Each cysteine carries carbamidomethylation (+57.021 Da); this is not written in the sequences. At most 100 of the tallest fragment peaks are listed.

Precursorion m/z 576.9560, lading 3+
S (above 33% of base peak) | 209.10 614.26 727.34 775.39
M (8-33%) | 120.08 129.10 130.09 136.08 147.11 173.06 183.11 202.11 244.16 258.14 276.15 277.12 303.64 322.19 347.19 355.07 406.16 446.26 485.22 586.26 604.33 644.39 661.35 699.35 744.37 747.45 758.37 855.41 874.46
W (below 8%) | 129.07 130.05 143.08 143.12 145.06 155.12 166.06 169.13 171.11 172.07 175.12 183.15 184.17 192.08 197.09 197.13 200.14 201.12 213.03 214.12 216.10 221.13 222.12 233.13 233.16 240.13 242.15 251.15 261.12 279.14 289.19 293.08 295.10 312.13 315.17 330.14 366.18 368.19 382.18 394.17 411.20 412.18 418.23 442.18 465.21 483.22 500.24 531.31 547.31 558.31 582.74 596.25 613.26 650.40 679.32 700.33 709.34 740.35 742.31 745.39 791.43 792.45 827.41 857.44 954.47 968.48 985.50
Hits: {"AHLM(diox)EIQVNGGTVAEK": "fairly confident"}
Mods: dioxidation on M4 | Precursor mass error: -2.9 ppm | Matched intensity: 63% | Bond coverage: 14 of 15 | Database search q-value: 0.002 | Taxon: Homo sapiens | Neutral mass: 1727.846 Da | Order not fixed by the main ion series: A1-H2
Ions assigned:
- y1, 147.11
- y2, 276.15
- y3, 347.19
- y4, 446.26
- y5, 547.31
- y6, 604.33
- y7, 661.35
- y8, 775.39
- y9, 874.46
- b2, 209.10
- b3, 322.19
- b4, 485.22
- b5, 614.26
- b6, 727.34
- b7, 855.41
- b8, 954.47
- y1-H2O, 129.10
- y1-NH3, 130.09
- y2-H2O, 258.14
- y8-NH3, 758.37
- y9-NH3, 857.44
- b5-H2O, 596.25
- a5, 586.26
- a6, 699.35
- internal-VA-CO, 143.12
- internal-VA, 171.11
- internal-NG, 172.07
- internal-TV-H2O, 183.11
- internal-TV, 201.12
- internal-VN, 214.12
- internal-IQ, 242.15
- internal-HL, 251.15
- internal-LM(diox), 277.12
- internal-M(diox)E, 293.08
- internal-GGTV, 315.17
- internal-NGGT, 330.14
- internal-LM(diox)E, 406.16

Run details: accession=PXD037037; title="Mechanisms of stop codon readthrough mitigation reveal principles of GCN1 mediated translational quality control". Species listed for the study: Caenorhabditis elegans and Homo sapiens. Enzymatic digestion was performed using trypsin. For these measurements the instrument was Q Exactive HF and fragmentation was done by HCD.